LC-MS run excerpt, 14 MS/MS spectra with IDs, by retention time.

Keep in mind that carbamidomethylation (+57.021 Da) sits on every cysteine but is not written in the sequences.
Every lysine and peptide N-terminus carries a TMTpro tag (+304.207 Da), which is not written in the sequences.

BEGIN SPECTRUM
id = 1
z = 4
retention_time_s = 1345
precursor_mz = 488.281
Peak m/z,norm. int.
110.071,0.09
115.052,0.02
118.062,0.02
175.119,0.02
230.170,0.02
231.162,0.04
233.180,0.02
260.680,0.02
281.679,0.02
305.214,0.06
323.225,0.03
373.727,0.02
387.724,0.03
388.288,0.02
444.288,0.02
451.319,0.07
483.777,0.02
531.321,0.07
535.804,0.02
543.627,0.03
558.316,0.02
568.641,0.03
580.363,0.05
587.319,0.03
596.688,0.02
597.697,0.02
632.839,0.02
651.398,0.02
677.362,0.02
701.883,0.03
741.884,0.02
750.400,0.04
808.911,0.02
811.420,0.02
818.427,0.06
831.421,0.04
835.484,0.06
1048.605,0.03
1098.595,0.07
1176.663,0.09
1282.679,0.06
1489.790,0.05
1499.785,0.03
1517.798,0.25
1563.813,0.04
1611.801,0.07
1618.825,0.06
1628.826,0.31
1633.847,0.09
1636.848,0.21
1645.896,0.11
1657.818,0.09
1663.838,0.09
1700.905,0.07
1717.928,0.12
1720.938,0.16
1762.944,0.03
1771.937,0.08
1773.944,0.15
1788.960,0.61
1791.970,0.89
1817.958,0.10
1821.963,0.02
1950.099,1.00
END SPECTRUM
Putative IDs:
1. RSPEQGRPSAEK [highly likely]
From protein: Family with sequence similarity 117, member B (Fam117b, F1M8D5)
Ion assignments: [(1950.099, "precursor"), (1176.663, "y8"), (531.321, "b2-NH3"), (451.319, "y1"), (1098.595, "b7-NH3"), (835.484, "y5"), (305.214, "whole tag"), (1282.679, "b9-NH3"), (580.363, "y2"), (1489.790, "y11"), (231.162, "b1++"), (750.400, "b11++"), (1048.605, "y7"), (1499.785, "b11"), (701.883, "y10++"), (387.724, "b4++"), (677.362, "b10-NH3++"), (651.398, "y3"), (741.884, "b11-NH3++"), (483.777, "precursor-H2O++++"), (558.316, "b7++"), (281.679, "y2-H2O++")]

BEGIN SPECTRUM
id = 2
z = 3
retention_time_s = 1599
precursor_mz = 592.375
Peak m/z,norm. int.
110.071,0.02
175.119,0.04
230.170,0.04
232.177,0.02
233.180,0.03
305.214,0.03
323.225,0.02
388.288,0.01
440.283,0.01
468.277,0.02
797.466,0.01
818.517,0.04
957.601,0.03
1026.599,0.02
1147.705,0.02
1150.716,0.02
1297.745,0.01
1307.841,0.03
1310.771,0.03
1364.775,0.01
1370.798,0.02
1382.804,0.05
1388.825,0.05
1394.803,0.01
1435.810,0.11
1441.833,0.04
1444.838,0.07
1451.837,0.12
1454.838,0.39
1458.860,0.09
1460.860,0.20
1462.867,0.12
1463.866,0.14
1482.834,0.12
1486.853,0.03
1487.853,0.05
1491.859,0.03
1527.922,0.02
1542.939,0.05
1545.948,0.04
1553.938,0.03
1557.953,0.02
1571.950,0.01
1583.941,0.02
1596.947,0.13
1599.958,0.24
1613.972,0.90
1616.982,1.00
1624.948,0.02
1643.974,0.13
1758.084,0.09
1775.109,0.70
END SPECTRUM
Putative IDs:
1. YGKPNKR [highly likely]
Ion assignments: [(1775.109, "precursor"), (818.517, "y4"), (175.119, "y1"), (1307.841, "y6"), (957.601, "b3"), (305.214, "whole tag"), (468.277, "b1"), (440.283, "a1")]

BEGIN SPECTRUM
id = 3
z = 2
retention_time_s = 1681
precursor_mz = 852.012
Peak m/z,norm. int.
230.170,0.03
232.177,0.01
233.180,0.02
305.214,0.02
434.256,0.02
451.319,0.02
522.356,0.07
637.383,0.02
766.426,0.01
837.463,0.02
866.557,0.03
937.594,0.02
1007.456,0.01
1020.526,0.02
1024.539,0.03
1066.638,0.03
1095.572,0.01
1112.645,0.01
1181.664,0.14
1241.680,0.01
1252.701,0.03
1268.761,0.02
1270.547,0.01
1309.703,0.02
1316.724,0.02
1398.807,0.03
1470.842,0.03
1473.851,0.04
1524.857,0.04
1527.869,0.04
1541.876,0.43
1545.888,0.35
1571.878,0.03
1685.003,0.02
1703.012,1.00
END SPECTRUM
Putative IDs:
1. EKAEDAK [almost certain]
From protein: Neurofilament heavy polypeptide (Nefh, P16884)
Ion assignments: [(1703.012, "precursor"), (1181.664, "b5"), (522.356, "y2"), (866.557, "b2"), (1066.638, "b4"), (1252.701, "b6"), (837.463, "y5"), (937.594, "b3"), (305.214, "whole tag"), (637.383, "y3"), (451.319, "y1"), (434.256, "b1"), (766.426, "y4")]

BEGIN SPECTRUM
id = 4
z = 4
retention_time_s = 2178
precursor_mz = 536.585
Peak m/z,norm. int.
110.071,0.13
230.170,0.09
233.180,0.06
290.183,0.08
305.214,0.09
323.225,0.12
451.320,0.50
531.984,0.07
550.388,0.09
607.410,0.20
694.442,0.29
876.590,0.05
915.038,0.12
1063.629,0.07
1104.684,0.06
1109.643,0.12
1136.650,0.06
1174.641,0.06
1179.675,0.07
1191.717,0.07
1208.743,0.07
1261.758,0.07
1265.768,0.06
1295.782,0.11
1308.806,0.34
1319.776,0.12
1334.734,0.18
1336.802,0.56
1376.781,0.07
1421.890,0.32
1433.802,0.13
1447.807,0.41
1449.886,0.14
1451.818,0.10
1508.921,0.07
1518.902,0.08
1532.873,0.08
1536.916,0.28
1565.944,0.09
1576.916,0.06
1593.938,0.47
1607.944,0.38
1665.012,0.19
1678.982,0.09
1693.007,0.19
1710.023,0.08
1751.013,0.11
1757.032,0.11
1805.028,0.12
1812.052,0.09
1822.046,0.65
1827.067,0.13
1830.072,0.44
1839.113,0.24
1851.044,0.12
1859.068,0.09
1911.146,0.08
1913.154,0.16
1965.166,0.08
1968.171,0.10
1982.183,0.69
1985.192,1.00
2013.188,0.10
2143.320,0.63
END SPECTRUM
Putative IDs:
1. KRPMSQISGVK [almost certain]
Ion assignments: [(2143.320, "precursor"), (1336.802, "b6"), (451.320, "y1"), (1593.938, "b9"), (1308.806, "a6"), (1421.890, "a7"), (694.442, "y4"), (1536.916, "b8"), (607.410, "y3"), (1665.012, "a10"), (1693.007, "b10"), (1449.886, "b7"), (1319.776, "b6-NH3"), (1565.944, "a9"), (305.214, "whole tag"), (550.388, "y2"), (1518.902, "b8-H2O"), (1191.717, "b5-NH3"), (531.984, "b9+++"), (1208.743, "b5"), (1508.921, "a8"), (1104.684, "b4-NH3"), (1576.916, "b9-NH3"), (876.590, "b2-NH3")]

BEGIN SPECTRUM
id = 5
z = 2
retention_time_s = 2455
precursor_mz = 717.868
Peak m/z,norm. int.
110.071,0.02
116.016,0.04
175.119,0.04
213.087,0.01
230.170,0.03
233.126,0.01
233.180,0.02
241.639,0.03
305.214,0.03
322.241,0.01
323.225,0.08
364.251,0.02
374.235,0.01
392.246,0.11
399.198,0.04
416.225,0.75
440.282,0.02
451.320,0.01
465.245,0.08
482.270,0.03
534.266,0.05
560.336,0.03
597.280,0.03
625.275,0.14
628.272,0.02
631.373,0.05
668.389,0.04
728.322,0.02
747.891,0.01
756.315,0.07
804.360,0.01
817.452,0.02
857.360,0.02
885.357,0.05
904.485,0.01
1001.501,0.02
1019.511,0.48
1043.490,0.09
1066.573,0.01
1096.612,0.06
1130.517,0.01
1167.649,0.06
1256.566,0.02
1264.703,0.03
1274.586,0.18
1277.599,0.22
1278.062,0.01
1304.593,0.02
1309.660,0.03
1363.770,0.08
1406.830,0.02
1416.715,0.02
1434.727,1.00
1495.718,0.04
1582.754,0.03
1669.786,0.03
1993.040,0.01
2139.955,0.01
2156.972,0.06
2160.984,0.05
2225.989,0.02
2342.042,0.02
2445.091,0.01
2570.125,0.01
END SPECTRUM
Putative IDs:
1. SPAAWSDPGSR [almost certain]
From protein: Rho GTPase activating protein 23 (Arhgap23, F1M2D4)
Ion assignments: [(1434.727, "precursor"), (416.225, "y4"), (1019.511, "b7"), (392.246, "b1"), (1043.490, "y10"), (631.373, "b4"), (175.119, "y1"), (399.198, "y4-NH3"), (305.214, "whole tag"), (560.336, "b3"), (817.452, "b5"), (628.272, "int(PAAWSD)"), (364.251, "a1"), (1001.501, "b7-H2O"), (904.485, "b6"), (804.360, "y7")]

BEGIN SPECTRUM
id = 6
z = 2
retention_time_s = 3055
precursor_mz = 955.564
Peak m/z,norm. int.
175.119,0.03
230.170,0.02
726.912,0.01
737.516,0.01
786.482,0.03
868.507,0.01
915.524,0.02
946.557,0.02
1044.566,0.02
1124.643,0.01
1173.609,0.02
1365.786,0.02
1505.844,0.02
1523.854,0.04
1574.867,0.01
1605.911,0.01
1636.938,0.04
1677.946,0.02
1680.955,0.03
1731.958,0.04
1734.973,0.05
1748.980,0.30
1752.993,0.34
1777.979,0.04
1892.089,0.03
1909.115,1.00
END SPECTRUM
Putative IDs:
1. KEEELQSALVR [highly likely]
From protein: Myosin heavy chain 14 (Myh14, A0A8I6A9A3)
Ion assignments: [(1523.854, "b8"), (1636.938, "b9"), (175.119, "y1"), (786.482, "y7"), (1173.609, "y10"), (1044.566, "y9"), (915.524, "y8"), (1505.844, "b8-H2O"), (1365.786, "b6"), (946.557, "precursor-H2O++"), (737.516, "b1"), (726.912, "b7++"), (1124.643, "b4"), (868.507, "b10++")]

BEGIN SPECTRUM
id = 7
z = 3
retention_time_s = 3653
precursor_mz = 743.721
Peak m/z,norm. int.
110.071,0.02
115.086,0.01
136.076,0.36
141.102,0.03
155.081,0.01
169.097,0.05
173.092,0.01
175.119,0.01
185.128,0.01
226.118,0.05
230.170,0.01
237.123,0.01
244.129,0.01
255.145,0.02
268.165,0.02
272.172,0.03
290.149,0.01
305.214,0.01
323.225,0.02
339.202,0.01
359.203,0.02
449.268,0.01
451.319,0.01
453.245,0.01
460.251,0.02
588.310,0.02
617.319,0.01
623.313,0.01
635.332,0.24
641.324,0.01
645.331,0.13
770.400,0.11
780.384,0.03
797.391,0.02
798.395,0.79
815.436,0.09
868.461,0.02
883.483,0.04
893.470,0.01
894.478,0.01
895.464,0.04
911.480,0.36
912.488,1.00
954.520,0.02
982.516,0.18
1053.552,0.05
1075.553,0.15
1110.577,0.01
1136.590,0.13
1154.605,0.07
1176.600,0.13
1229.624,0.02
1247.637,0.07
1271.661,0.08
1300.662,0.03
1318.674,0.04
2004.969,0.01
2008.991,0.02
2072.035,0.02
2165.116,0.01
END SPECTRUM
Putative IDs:
1. GSEGYLAATYPAVGQTSPR [almost certain]
From protein: Neurofibromin (Nf1, P97526)
Ion assignments: [(912.488, "y9"), (798.395, "b5"), (911.480, "b6"), (136.076, "imm. Y"), (635.332, "b4"), (982.516, "b7"), (1075.553, "y10"), (1176.600, "y11"), (1136.590, "b9-H2O"), (645.331, "y6"), (770.400, "a5"), (815.436, "y8"), (1247.637, "y12"), (1154.605, "b9"), (226.118, "int(AAT-H2O)"), (169.097, "int(PA)"), (1053.552, "b8"), (1318.674, "y13"), (883.483, "a6"), (895.464, "y9-NH3"), (141.102, "int(PA-CO)"), (780.384, "b5-H2O"), (272.172, "y2"), (1300.662, "y13-H2O"), (255.145, "y2-NH3"), (954.520, "a7"), (460.251, "y4"), (268.165, "int(PAV)"), (588.310, "y5"), (359.203, "y3"), (1229.624, "y12-H2O"), (175.119, "y1"), (185.128, "int(LA)"), (449.268, "b2"), (894.478, "y9-H2O"), (305.214, "whole tag"), (155.081, "int(AT-H2O)"), (244.129, "int(AAT)"), (893.470, "b6-H2O"), (617.319, "b4-H2O"), (453.245, "int(PAVGQ)"), (623.313, "y18+++"), (173.092, "int(AT)")]

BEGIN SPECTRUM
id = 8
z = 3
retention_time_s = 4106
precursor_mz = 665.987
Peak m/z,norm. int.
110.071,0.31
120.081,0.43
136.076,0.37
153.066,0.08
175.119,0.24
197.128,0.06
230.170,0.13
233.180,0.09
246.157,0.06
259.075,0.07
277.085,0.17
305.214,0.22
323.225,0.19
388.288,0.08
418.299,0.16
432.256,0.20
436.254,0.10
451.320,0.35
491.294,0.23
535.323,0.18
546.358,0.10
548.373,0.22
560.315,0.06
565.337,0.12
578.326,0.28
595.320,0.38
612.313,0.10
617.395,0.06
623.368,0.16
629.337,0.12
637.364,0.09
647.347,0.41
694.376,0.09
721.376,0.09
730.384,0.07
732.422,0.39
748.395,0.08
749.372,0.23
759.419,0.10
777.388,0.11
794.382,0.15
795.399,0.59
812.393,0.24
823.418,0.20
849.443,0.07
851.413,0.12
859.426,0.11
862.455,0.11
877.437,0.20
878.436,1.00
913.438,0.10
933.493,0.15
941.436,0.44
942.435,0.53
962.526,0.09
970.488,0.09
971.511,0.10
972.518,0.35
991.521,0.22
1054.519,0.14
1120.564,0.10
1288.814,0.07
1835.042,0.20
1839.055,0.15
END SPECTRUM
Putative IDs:
1. WSSM[+15.9949]EIM[+15.9949]EAYSVAR [almost certain]
From protein: Voltage-gated potassium channel subunit beta-2 (Kcnab2, P62483)
Ion assignments: [(878.436, "y8-CH4SO"), (795.399, "y7"), (942.435, "y8"), (941.436, "b5"), (647.347, "b3-H2O"), (595.320, "y5"), (136.076, "imm. Y"), (578.326, "b2"), (812.393, "b4"), (175.119, "y1"), (491.294, "b1"), (991.521, "y9-CH4SO"), (305.214, "whole tag"), (432.256, "y4"), (877.437, "b5-CH4SO"), (794.382, "b4-H2O"), (1054.519, "b6"), (777.388, "y7-H2O"), (913.438, "a5"), (1120.564, "y10-CH4SO"), (637.364, "a3"), (748.395, "b4-CH4SO"), (246.157, "y2"), (560.315, "b2-H2O")]

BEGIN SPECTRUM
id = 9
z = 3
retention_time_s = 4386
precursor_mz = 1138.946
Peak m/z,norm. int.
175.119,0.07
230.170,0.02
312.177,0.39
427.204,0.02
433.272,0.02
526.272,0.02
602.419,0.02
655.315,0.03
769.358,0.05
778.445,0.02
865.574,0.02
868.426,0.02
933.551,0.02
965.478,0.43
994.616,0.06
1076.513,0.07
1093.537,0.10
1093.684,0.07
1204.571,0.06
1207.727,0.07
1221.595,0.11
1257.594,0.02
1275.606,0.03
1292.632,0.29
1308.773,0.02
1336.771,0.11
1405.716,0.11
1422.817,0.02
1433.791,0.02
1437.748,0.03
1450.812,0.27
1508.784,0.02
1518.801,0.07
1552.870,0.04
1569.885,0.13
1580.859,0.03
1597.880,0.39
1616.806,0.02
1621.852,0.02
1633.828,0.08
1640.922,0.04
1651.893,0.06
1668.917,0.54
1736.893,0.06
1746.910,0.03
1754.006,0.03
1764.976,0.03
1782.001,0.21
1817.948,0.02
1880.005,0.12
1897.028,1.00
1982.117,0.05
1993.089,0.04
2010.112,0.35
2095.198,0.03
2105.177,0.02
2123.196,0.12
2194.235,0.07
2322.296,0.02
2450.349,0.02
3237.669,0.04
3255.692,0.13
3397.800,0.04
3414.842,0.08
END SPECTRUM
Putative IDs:
1. QKEVNENFAIDLIAQQPVNEVDHR [almost certain]
From protein: NADH dehydrogenase [ubiquinone] iron-sulfur protein 6, mitochondrial (Ndufs6, M0RAX2)
Ion assignments: [(1897.028, "b11"), (1668.917, "b9"), (965.478, "y8"), (1597.880, "b8"), (312.177, "y2"), (2010.112, "b12"), (1292.632, "y11"), (1450.812, "b7"), (1782.001, "b10"), (1569.885, "a8"), (1880.005, "b11-NH3"), (2123.196, "b13"), (1336.771, "b6"), (1221.595, "y10"), (1405.716, "y12"), (1093.537, "y9"), (1633.828, "y14"), (1518.801, "y13"), (1093.684, "b4"), (1076.513, "y9-NH3"), (2194.235, "b14"), (175.119, "y1"), (1207.727, "b5"), (994.616, "b3"), (1651.893, "b9-NH3"), (1204.571, "y10-NH3"), (1982.117, "a12"), (769.358, "y6"), (1993.089, "b12-NH3"), (1640.922, "a9"), (1746.910, "y15"), (1275.606, "y11-NH3"), (1754.006, "a10"), (2095.198, "a13"), (1580.859, "b8-NH3"), (1764.976, "b10-NH3"), (655.315, "y5"), (1422.817, "a7"), (2322.296, "b15"), (526.272, "y4"), (1308.773, "a6"), (433.272, "b1"), (2450.349, "b16"), (427.204, "y3"), (2105.177, "b13-H2O"), (1817.948, "y16"), (865.574, "b2"), (868.426, "y7"), (1616.806, "y14-NH3"), (1433.791, "b7-NH3")]

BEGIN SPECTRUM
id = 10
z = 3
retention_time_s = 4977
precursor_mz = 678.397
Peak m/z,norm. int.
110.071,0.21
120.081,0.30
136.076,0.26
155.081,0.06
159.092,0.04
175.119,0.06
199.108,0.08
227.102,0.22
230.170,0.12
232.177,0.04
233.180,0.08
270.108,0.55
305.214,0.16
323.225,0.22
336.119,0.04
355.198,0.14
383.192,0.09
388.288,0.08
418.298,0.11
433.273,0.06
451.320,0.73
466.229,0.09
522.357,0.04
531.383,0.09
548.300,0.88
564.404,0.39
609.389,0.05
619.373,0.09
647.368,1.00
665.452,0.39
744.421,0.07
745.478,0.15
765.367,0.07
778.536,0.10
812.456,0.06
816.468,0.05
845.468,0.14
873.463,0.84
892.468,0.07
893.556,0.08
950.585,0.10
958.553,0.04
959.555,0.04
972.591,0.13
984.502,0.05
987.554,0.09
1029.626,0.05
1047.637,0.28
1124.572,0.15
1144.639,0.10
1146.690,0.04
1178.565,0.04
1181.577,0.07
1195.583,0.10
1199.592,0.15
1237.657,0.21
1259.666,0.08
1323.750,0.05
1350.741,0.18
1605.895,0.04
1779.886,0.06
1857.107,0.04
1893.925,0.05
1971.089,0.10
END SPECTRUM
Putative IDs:
1. GADVPEIPGDLTLK [almost certain]
From protein: Rho GTPase activating protein 32 (Arhgap32, A0ABK0LN08)
Ion assignments: [(647.368, "b4"), (548.300, "b3"), (873.463, "b6"), (451.320, "y1"), (270.108, "int(PGD)"), (665.452, "y3"), (564.404, "y2"), (1047.637, "y7"), (227.102, "int(PE)"), (305.214, "whole tag"), (845.468, "a6"), (950.585, "y6"), (778.536, "y4"), (383.192, "int(ADVP)"), (619.373, "a4"), (893.556, "y5"), (199.108, "int(PE-CO)"), (744.421, "b5"), (155.081, "int(PG)"), (433.273, "b2"), (1029.626, "y7-H2O")]

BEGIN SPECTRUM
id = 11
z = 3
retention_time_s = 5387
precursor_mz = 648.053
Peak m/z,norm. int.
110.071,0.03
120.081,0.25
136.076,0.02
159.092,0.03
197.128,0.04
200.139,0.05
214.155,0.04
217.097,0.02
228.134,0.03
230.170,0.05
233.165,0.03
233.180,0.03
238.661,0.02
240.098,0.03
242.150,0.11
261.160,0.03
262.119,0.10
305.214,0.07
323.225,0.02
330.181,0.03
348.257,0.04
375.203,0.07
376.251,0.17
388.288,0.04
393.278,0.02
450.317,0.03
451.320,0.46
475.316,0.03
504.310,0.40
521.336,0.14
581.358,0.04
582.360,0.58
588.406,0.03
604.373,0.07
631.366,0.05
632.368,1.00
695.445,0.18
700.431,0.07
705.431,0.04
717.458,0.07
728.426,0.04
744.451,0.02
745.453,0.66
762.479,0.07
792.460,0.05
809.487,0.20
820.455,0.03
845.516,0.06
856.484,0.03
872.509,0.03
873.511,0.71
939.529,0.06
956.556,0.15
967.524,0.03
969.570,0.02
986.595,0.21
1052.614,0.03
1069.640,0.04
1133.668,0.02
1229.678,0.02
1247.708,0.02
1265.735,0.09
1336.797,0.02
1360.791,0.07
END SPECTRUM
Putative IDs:
1. AQQLQIFNLMK [almost certain]
From protein: Regulator of G-protein signaling 14 (Rgs14, O08773)
Ion assignments: [(632.368, "b3"), (873.511, "b5"), (745.453, "b4"), (582.360, "y2"), (451.320, "y1"), (504.310, "b2"), (120.081, "imm. F"), (986.595, "b6"), (809.487, "y4"), (695.445, "y3"), (376.251, "b1"), (956.556, "y5"), (242.150, "int(QL)"), (262.119, "int(FN)"), (1360.791, "b9"), (717.458, "a4"), (375.203, "int(IFN)"), (305.214, "whole tag"), (604.373, "a3"), (939.529, "y5-NH3"), (845.516, "a5"), (792.460, "y4-NH3"), (200.139, "int(NL-CO)"), (348.257, "a1"), (1069.640, "y6"), (214.155, "int(QL-CO)"), (728.426, "b4-NH3"), (856.484, "b5-NH3"), (233.165, "int(IF-CO)"), (1052.614, "y6-NH3"), (261.160, "int(IF)"), (228.134, "int(NL)"), (1133.668, "b7"), (969.570, "b6-NH3"), (1247.708, "b8")]

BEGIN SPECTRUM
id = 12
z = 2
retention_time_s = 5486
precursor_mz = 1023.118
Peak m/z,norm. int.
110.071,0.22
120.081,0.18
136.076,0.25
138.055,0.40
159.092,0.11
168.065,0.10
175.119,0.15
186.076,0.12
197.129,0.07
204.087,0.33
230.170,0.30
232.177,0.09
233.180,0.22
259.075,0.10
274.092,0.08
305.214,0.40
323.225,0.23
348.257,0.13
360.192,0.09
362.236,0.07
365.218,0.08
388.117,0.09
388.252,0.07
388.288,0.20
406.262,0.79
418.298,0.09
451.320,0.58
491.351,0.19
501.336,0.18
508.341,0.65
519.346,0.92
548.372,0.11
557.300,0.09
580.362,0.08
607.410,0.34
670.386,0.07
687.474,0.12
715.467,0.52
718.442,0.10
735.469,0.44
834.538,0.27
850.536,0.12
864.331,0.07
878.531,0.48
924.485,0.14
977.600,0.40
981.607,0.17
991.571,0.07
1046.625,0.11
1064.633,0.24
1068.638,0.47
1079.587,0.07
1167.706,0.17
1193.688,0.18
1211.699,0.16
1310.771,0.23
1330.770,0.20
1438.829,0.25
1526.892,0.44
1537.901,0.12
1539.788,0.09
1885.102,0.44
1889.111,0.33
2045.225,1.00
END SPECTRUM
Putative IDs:
1. TLPVYVSFVQVGK [almost certain]
From protein: Ankyrin 3 (Ank3, A0ABK0M8U1)
Ion assignments: [(2045.225, "precursor"), (519.346, "b2"), (406.262, "b1"), (508.341, "y2"), (451.320, "y1"), (715.467, "b4"), (878.531, "b5"), (1068.638, "y7"), (1526.892, "y11"), (735.469, "y4"), (977.600, "b6"), (305.214, "whole tag"), (607.410, "y3"), (834.538, "y5"), (136.076, "imm. Y"), (1438.829, "b10"), (1064.633, "b7"), (1310.771, "b9"), (1330.770, "y9"), (491.351, "a2"), (120.081, "imm. F"), (1193.688, "b8-H2O"), (501.336, "b2-H2O"), (1167.706, "y8"), (981.607, "y6"), (1211.699, "b8"), (1537.901, "b11"), (850.536, "a5"), (687.474, "a4"), (1046.625, "b7-H2O"), (718.442, "y4-NH3"), (360.192, "int(PVY)"), (197.129, "int(PV)")]

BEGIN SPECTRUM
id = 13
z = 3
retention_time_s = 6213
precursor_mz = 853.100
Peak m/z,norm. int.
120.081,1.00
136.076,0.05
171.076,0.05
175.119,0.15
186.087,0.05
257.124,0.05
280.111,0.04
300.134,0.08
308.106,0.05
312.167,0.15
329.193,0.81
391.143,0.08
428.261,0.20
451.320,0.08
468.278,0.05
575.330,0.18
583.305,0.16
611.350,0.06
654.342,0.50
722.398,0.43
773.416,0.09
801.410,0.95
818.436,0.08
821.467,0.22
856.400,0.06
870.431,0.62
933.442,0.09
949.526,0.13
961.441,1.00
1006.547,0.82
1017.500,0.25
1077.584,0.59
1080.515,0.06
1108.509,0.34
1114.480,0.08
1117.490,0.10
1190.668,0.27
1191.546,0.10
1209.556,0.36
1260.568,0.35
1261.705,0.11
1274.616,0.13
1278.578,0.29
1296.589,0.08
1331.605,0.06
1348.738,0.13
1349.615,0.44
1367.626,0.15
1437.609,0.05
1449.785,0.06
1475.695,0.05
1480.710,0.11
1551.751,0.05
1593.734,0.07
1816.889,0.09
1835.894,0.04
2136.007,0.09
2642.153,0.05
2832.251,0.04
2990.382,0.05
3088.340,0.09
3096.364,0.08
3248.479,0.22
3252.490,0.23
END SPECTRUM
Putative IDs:
1. YDAFCFTSALAGQVFFVPGR [almost certain]
From protein: Hyaluronan and proteoglycan link protein 2 (Hapln2, Q9ESM2)
Ion assignments: [(961.441, "b5"), (120.081, "imm. F"), (801.410, "b4"), (1006.547, "y9"), (329.193, "y3"), (870.431, "y16-NH3++"), (1077.584, "y10"), (654.342, "b3"), (1349.615, "b9-H2O"), (722.398, "y6"), (1209.556, "b7"), (1108.509, "b6"), (1278.578, "b8-H2O"), (1190.668, "y11"), (821.467, "y7"), (428.261, "y4"), (575.330, "y5"), (583.305, "b2"), (312.167, "y3-NH3"), (175.119, "y1"), (1367.626, "b9"), (949.526, "y8"), (1348.738, "y13"), (1261.705, "y12"), (1480.710, "b10"), (1191.546, "b7-H2O"), (933.442, "a5"), (773.416, "a4"), (1296.589, "b8"), (1449.785, "y14"), (1080.515, "a6"), (468.278, "b1"), (186.087, "int(GQ)"), (308.106, "int(FC)"), (1551.751, "b11"), (136.076, "imm. Y"), (257.124, "int(AGQ)"), (1835.894, "b14"), (280.111, "int(FC-CO)")]

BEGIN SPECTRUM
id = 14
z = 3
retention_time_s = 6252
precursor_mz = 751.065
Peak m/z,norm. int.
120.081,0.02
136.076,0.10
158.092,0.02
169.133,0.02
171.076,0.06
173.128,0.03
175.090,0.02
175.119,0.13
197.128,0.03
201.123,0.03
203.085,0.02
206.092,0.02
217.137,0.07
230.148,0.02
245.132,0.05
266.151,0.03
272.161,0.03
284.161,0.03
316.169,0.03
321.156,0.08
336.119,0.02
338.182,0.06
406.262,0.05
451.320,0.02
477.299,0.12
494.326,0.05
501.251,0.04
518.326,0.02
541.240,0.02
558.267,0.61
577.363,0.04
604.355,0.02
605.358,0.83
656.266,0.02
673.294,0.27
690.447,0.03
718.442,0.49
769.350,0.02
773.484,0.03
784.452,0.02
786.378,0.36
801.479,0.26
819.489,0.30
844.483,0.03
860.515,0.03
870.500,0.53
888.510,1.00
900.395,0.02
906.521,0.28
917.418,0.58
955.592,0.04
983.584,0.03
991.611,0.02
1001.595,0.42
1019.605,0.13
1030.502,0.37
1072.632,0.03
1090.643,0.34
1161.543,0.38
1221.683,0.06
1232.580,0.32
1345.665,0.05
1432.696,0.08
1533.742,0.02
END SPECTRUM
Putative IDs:
1. TAQLTSLAMLMLDGYYR [almost certain]
From protein: Phosphatidylinositol-3,5-bisphosphate 3-phosphatase MTMR2 (Mtmr2, A6JN73)
Ion assignments: [(888.510, "b6-H2O"), (605.358, "b3"), (558.267, "y4"), (917.418, "y7"), (718.442, "b4"), (1001.595, "b7-H2O"), (1161.543, "y9"), (1030.502, "y8"), (786.378, "y6"), (1090.643, "b8"), (1232.580, "y10"), (819.489, "b5"), (906.521, "b6"), (673.294, "y5"), (801.479, "b5-H2O"), (175.119, "y1"), (1019.605, "b7"), (477.299, "b2"), (136.076, "imm. Y"), (321.156, "y2-NH3"), (1432.696, "y12"), (217.137, "int(ML-CO)"), (338.182, "y2"), (1221.683, "b9"), (406.262, "b1"), (245.132, "int(ML)"), (1345.665, "y11"), (577.363, "a3"), (501.251, "y3"), (1072.632, "b8-H2O"), (173.128, "int(SL-CO)"), (272.161, "int(SLA)"), (201.123, "int(SL)"), (690.447, "a4"), (316.169, "int(LAM)"), (158.092, "y1-NH3"), (336.119, "int(DGY)"), (656.266, "y5-NH3"), (1533.742, "y13"), (991.611, "a7"), (203.085, "int(AM)"), (541.240, "y4-NH3"), (900.395, "y7-NH3"), (769.350, "y6-NH3"), (175.090, "int(AM-CO)")]

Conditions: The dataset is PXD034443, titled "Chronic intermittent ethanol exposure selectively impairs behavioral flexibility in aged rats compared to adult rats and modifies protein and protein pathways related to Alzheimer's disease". Taxon: Rattus norvegicus. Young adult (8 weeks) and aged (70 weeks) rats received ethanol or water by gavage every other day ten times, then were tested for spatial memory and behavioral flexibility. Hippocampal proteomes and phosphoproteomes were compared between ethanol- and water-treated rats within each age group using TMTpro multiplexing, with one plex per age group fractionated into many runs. Protease for the digest: trypsin. Measured on Q Exactive HF.